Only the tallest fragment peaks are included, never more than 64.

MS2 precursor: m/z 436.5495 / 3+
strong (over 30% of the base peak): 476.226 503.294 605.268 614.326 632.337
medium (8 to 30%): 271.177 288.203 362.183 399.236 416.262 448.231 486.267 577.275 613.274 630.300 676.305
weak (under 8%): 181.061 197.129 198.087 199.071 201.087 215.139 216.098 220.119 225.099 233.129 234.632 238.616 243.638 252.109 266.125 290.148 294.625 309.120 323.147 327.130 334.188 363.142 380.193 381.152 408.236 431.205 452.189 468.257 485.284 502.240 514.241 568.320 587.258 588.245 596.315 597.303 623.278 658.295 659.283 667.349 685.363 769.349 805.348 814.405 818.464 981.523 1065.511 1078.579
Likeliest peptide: EIHNE(-h2o)AESQLR
P(correct): 60%
Competing matches: EIHNEAE(-h2o)SQLR (confidence 20%)
Same sequence; the site is what is uncertain.
Neutral mass: 1306.627 Da
Fragment annotation (first sequence): b(5) = 605.27, y(4) = 503.29, y(5)-H2O = 614.33, b(4)-H2O = 476.23, y(5) = 632.34, b(6) = 676.31, b(3)-H2O = 362.18, y(2) = 288.20, a(5) = 577.28, y(3) = 416.26, y(3)-NH3 = 399.24, y(4)-NH3 = 486.27, y(2)-NH3 = 271.18, b(5)-H2O = 587.26, int(HN) = 252.11, y(6)-H2O = 685.36, int(SQ) = 216.10, b(5)-NH3 = 588.25, b(7) = 805.35, b(6)-NH3 = 659.28, y(4)-H2O = 485.28, b(6)-H2O = 658.30, a(2) = 215.14, b(5)-NH3(2+) = 294.63, int(HNE(-h2o)) = 363.14, y(4)-NH3(2+) = 243.64, y(9) = 1065.51, int(AE) = 201.09, int(SQ-H2O) = 198.09, b(4)-H2O(2+) = 238.62, y(7) = 814.41, b(3) = 380.19

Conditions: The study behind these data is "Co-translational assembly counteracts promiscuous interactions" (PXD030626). Taxon: Saccharomyces cerevisiae. Conditions of this sample: material: affinity pull-down eluate. Cleaved with trypsin. MS instrument: Orbitrap Fusion Lumos. The software merged each recognised isotope cluster into one peak at charge 1.